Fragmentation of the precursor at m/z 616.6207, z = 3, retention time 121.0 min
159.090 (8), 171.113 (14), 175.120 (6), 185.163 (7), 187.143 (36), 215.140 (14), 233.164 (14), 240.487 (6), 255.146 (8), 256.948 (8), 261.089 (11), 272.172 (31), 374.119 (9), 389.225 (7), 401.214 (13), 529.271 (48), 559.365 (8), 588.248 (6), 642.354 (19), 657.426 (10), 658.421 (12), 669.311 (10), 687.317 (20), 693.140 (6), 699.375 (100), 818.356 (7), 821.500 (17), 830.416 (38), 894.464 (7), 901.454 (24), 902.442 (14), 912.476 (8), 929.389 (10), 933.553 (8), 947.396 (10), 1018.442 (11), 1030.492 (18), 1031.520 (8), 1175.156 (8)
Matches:
#1 TLEEDVMEAMGIQEPR, 99%
PTMs: none | Formula: C76H126N20O29S2 | Monoisotopic mass: 1846.8441 Da | Error: -2.1 ppm | Share of listed intensity explained: 75% | Bonds covered: 12 of 15 | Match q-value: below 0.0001 | Residues whose order the peaks leave open: T1-L2, E3-D5
Peak assignments: int. GI 171.113 | y(1) 175.120 | a(2) 187.143 | b(2) 215.140 | y(2)-17 255.146 | int. ME 261.089 | y(2) 272.172 | int. EED 374.119 | y(3) 401.214 | y(4) 529.271 | b(5) 588.248 | y(5) 642.354 | b(6)-18 669.311 | b(6) 687.317 | y(6) 699.375 | b(7) 818.356 | y(7) 830.416 | y(8) 901.454 | b(8)-18 929.389 | b(8) 947.396 | b(9) 1018.442 | y(9) 1030.492

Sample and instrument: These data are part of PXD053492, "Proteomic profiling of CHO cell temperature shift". The sample originates from Cricetulus griseus. Sample details: strain: CHO-K1 (monoclonal antibody producing); material: cells; medium: SFM-II; treatment: temperature shift to 31 °C. Enzyme: trypsin. Instrument: Orbitrap Eclipse, HCD.